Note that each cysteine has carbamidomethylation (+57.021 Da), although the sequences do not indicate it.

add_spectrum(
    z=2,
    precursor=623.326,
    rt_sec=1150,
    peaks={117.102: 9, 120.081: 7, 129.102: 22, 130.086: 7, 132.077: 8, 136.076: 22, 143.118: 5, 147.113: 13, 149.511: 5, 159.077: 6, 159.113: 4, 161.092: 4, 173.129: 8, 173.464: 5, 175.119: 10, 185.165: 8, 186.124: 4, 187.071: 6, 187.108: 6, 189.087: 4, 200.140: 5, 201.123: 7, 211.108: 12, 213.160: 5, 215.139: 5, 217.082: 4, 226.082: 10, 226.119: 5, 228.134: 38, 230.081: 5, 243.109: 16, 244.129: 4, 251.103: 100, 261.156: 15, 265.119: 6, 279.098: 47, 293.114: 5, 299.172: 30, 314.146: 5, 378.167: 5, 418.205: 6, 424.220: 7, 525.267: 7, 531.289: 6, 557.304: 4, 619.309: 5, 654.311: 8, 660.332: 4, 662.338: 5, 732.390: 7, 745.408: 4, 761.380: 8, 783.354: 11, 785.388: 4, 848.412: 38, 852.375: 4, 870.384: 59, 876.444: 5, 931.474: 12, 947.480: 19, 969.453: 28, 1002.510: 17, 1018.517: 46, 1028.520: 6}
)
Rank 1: VQAVSTELGGER - 99%
PTMs: none
Chemical formula: C51H88N16O20
Calculated monoisotopic mass: 1244.6361 Da
Precursor neutral mass: 1244.637 Da
Order not shown by the fragments: V1-Q2, G9-E11
Identified fragments: 1018.52 y10, 228.13 b2, 848.41 y8, 299.17 b3, 947.48 y9, 211.11 b2-NH3, 175.12 y1, 761.38 y7, 418.21 y4, 531.29 y5, 200.14 a2, 660.33 y6

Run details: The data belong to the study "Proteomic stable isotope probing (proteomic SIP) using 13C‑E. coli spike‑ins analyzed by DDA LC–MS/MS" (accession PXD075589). The sample: organism: mouse gut microbiome with Escherichia coli spike-in; material: feces peptides spiked with E. coli peptides; treatment: 13C-labeled E. coli peptide spike-in; dose: 2 atom% 13C. Proteolytic enzyme: trypsin. The instrument in this experiment was Orbitrap Fusion; ions were fragmented by HCD.